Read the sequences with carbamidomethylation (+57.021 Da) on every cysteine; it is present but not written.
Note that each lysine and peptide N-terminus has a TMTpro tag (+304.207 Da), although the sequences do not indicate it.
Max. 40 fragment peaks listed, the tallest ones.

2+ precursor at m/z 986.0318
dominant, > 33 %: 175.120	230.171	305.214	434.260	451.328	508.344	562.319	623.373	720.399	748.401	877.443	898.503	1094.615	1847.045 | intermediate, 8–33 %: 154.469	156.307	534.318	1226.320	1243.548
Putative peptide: EQWEPVFQDGK [0.99]
PTMs: only the fixed ones
Chemical formula: C78[13C]14H137N17[15N]4O26
Precursor mass error: +4.9 ppm
Bonds covered: 8 of 10
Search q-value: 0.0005
Source protein: Protein FRG1 (Frg1, P97376)
Residues: 136-146
Neutral mass: 1970.049 Da
Order not fixed by the main ion series: P5-V6, F7-Q8
Fragment ions:
* 562.319 = b2
* 434.260 = b1
* 877.443 = b4
* 748.401 = b3
* 1094.615 = y7
* 508.344 = y2
* 623.373 = y3
* 305.214 = cleaved tag
* 898.503 = y5
* 451.328 = y1
* 720.399 = a3

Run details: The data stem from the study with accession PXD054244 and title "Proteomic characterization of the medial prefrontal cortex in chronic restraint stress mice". Organism: Mus musculus. Experimental condition: material: medial prefrontal cortex. Digestion was done with trypsin. Source instrument: Orbitrap Fusion Lumos.